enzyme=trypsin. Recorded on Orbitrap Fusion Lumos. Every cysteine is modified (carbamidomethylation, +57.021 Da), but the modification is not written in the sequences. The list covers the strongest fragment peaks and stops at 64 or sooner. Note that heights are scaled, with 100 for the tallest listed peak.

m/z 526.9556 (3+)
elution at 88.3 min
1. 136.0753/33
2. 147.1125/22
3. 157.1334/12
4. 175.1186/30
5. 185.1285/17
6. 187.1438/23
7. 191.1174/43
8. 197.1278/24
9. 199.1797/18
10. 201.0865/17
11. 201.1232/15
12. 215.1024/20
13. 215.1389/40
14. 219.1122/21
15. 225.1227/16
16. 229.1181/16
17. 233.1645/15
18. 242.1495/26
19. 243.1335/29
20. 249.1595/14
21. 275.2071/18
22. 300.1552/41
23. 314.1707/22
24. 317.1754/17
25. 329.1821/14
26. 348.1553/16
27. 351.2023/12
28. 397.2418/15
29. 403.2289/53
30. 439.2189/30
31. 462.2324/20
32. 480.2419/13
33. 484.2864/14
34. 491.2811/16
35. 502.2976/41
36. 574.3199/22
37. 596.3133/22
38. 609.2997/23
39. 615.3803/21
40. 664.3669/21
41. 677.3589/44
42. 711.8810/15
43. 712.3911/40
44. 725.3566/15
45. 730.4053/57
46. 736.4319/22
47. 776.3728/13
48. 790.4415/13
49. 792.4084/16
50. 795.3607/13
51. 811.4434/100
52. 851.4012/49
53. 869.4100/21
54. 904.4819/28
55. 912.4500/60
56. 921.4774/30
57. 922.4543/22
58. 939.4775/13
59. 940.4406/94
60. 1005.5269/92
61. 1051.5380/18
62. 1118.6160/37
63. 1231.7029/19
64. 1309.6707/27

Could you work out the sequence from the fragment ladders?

Given a precursor m/z of 526.9556 and a charge of 3+, the neutral mass equals 1577.845 Da.

y series read C-terminus first; origin at water plus a proton (19.018):
y1 147.1125: +128.0947 = K
y2 275.2071: +128.0946 = K
y4 491.2811: +216.0740 = a gap, perhaps D + T, or E + S
y5 677.3589: +186.0778 = W
y6 790.4415: +113.0826 = L/I
y7 904.4819: +114.0404 = N
y8 1005.5269: +101.0450 = T
y9 1118.6160: +113.0891 = L/I
y10 1231.7029: +113.0869 = L/I
End of the y ladder to MH+: 347.15 = a stretch that the mass alone does not identify

b-ion series, N-terminus onward, starting at 1.007 (a proton):
b2 219.1122: +218.1049 = a gap, perhaps A + F
b3 348.1553: +129.0431 = E
b5 574.3199: +226.1646 = tentatively L/I + L/I

So far the sequence reads [218.1049 Da]ELLTNLW[216.0740 Da]KK, with masses in place of the unread parts. Leu and Ile weigh the same, so both are written L.

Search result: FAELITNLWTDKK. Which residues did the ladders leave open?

218.1049: FA, 218.106 by calculation
216.0740: TD, 216.075 by calculation
Its calculated mass is 1577.845 Da, and the precursor gives 1577.845.

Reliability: confident
Peak assignments: y1+ (147.1125) | y2+ (275.2071) | y4+ (491.2811) | y5+ (677.3589) | y6+ (790.4415) | y7+ (904.4819) | y8+ (1005.5269) | y9+ (1118.6160) | y10+ (1231.7029) | b2+ (219.1122) | b3+ (348.1553) | b5+ (574.3199) | a2+ (191.1174) | int(AEL) (314.1707) | int(ITN) (329.1821)